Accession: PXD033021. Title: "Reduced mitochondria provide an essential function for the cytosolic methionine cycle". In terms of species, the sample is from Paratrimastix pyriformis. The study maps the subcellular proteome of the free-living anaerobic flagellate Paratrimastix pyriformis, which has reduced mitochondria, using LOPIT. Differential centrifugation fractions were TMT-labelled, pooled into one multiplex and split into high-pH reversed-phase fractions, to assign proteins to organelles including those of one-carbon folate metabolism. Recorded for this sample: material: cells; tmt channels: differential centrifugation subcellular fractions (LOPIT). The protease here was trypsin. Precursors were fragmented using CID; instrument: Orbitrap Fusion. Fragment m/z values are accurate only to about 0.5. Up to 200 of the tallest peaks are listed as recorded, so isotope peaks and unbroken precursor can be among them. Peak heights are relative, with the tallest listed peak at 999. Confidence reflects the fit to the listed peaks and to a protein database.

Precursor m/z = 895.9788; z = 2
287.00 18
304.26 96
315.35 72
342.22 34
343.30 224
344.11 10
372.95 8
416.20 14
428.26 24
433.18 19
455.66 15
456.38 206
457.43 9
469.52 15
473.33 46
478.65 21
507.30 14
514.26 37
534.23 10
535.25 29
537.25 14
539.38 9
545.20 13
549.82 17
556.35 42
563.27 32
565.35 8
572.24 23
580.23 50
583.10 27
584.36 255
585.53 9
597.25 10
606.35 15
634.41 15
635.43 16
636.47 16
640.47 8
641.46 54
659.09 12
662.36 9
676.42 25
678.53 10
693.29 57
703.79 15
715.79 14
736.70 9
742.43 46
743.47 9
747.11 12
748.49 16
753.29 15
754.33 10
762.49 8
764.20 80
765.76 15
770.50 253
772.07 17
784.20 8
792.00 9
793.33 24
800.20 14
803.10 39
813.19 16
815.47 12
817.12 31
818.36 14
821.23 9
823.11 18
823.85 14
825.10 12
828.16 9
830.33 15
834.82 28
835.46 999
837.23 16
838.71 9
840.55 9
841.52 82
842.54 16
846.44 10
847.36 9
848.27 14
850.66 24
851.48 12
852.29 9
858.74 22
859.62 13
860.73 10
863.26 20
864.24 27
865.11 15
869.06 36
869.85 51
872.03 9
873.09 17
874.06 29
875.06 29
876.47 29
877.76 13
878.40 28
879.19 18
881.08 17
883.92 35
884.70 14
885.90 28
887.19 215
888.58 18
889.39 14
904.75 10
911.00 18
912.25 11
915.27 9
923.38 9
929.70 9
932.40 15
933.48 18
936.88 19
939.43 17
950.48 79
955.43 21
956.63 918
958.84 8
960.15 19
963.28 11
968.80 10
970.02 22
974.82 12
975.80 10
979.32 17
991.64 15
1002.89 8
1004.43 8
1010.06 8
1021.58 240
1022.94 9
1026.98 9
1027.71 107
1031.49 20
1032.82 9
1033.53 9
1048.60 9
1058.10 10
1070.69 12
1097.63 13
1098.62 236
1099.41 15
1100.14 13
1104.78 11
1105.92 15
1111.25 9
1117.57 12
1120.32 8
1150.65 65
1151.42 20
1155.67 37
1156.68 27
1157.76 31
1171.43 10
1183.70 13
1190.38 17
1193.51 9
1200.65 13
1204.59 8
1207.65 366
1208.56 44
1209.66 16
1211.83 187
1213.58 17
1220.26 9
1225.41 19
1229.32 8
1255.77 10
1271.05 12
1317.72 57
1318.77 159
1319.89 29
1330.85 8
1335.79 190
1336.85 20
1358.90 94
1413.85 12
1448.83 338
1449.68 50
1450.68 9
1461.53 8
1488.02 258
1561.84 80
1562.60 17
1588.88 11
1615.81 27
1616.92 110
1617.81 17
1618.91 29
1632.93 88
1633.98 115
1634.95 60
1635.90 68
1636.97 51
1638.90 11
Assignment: (+229.16)-LLQGEADAALFEER
Reliability: 0.99
Modified residues: a TMT 6/10/11-plex tag on the N-terminus; Precursor mass error: +1.0 ppm; Share of listed intensity explained: 69%; Backbone bonds with an ion: 13 of 13; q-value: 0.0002; Source protein: Anaphase-promoting complex subunit 1 (PAPYR_4389, A0ABQ8UK94)
Peaks accounted for:
835.46 → y7
956.63 → b7
1207.65 → y11
1448.83 → y13
1488.02 → b12
584.36 → b3
770.50 → b5
1021.58 → y9
1098.62 → b9
343.30 → b1
887.19 → prec-H2O(2+)
456.38 → b2
1335.79 → y12
1211.83 → b10
1318.77 → y12-NH3
1616.92 → b13
1027.71 → b8
304.26 → y2
1358.90 → b11
841.52 → b6
764.20 → y6
950.48 → y8
315.35 → a1
1150.65 → y10
1317.72 → y12-H2O
693.29 → y5
641.46 → b4
580.23 → y4
1449.68 → y13 M+1
742.43 → a5
1208.56 → y11 M+1
556.35 → a3
563.27 → y4-NH3
1319.89 → y12-NH3 M+1
676.42 → y5-NH3
1336.85 → y12 M+1
1617.81 → b13 M+1
842.54 → b6 M+1
585.53 → b3 M+1
457.43 → b2 M+1